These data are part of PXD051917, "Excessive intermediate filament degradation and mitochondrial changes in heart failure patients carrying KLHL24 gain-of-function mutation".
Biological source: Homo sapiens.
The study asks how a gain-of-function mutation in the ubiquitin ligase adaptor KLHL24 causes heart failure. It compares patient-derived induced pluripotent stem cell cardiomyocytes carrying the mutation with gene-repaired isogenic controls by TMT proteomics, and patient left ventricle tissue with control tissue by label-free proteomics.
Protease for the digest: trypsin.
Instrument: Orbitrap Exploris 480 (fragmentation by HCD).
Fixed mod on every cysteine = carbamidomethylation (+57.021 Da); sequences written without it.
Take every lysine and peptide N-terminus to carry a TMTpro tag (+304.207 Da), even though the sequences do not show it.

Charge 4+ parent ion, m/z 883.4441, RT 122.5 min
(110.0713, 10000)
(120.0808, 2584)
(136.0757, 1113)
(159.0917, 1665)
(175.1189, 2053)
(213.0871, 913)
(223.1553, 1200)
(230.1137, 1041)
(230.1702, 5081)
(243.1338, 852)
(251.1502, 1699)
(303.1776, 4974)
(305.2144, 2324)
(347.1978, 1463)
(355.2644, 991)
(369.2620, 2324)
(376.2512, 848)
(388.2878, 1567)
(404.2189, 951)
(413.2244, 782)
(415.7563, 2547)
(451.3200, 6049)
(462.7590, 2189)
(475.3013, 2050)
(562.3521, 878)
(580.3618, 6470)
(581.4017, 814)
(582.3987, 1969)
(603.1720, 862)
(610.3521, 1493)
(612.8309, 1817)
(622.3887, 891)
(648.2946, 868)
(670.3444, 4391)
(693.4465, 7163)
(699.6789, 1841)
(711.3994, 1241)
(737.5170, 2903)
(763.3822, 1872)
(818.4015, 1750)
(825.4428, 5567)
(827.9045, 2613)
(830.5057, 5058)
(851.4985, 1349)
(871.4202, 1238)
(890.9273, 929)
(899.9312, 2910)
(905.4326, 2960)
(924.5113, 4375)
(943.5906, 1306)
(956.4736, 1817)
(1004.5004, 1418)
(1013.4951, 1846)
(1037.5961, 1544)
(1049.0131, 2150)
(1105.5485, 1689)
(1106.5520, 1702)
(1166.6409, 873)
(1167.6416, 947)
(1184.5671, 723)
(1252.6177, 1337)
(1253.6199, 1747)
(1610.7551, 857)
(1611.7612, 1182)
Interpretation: KPDCDDWESGLNAMECALHLEK
Reliability: confident, 99%
Modified residues: only the fixed ones
Mass error: +0.3 ppm
Matched intensity: 55%
Bonds covered: 16 of 21
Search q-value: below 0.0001
Source protein: Ferritin heavy chain (FTH1, P02794)
Residues: 88-109
Observed mass: 3529.747 Da
Residues whose order the peaks leave open: P2-D3, C4-D5, M14-A17
Fragment annotation: imm(H) = 110.0713 | imm(W) = 159.0917 | internal PD = 213.0871 | internal LH-CO = 223.1553 | internal LE = 243.1338 | internal LH = 251.1502 | cleaved tag = 305.2144 | b1++ = 369.2620 | y4++ = 415.7563 | y1+ = 451.3200 | b3++ = 475.3013 | y2-H2O+ = 562.3521 | y2+ = 580.3618 | internal PDCDD = 603.1720 | b5++ = 612.8309 | b6++ = 670.3444 | y3+ = 693.4465 | b1+ = 737.5170 | b7++ = 763.3822 | b8++ = 827.9045 | y4+ = 830.5057 | b9++ = 871.4202 | b10-H2O++ = 890.9273 | b10++ = 899.9312 | y5+ = 943.5906 | b11++ = 956.4736 | b12++ = 1013.4951 | b13++ = 1049.0131
Looks chimeric with: ASFTNVIETQFTVSGLTEDQR/3 at m/z 883.12, with y1+ = 175.1189 | y2+ = 303.1776 | b3+ = 610.3521 | y5+ = 648.2946 | b4+ = 711.3994 | y7+ = 818.4015 | b5+ = 825.4428 | y8+ = 905.4326 | b6+ = 924.5113 | y9+ = 1004.5004 | b7+ = 1037.5961 | y10+ = 1105.5485 | b8+ = 1166.6409 | y11+ = 1252.6177 | y14+ = 1610.7551